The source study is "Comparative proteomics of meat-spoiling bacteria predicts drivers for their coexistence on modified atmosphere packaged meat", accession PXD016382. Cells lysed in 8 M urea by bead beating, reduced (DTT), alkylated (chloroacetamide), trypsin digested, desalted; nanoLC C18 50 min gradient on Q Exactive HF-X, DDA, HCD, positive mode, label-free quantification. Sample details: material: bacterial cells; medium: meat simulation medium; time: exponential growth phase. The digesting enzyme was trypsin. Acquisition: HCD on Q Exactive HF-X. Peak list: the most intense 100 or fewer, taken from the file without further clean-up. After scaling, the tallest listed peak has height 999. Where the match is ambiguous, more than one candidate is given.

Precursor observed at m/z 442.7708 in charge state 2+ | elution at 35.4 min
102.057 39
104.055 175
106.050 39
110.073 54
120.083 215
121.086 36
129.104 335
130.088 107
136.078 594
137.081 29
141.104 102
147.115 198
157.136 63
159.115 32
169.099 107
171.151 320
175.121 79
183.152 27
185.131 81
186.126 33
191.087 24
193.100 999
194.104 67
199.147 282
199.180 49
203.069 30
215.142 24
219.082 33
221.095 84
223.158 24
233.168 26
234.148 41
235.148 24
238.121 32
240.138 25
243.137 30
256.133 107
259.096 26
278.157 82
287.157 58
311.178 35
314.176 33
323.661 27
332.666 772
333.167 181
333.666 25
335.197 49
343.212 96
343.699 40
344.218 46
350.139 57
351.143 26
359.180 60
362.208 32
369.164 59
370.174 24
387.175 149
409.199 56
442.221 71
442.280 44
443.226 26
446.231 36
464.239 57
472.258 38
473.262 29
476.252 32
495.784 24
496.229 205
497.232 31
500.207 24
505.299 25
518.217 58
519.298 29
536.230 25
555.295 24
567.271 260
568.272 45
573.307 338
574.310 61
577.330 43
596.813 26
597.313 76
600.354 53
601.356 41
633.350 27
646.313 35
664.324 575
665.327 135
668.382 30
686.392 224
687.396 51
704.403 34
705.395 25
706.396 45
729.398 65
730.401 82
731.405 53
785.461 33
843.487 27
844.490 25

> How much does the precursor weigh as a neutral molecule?
(m/z − 1.00728) × 2 = 883.527 Da.

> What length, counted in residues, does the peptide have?
Its length is 9 residues.

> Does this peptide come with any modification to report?
None to report.

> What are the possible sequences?
VVLPNGTGK
Chance of being right: 0.99

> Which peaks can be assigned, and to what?
129.104 -> y1-H2O | 130.088 -> y1-NH3 | 147.115 -> y1 | 171.151 -> a2 | 186.126 -> y2-H2O | 199.147 -> b2 | 287.157 -> y6^2+ | 343.699 -> y7^2+ | 362.208 -> y4 | 476.252 -> y5 | 555.295 -> y6-H2O | 573.307 -> y6 | 574.310 -> y6 isotope | 668.382 -> y7-H2O | 686.392 -> y7 | 687.396 -> y7 isotope | 785.461 -> y8

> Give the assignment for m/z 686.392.
You are looking at y7 at m/z 686.392, which corresponds to the last 7 residues (LPNGTGK), charge 1+.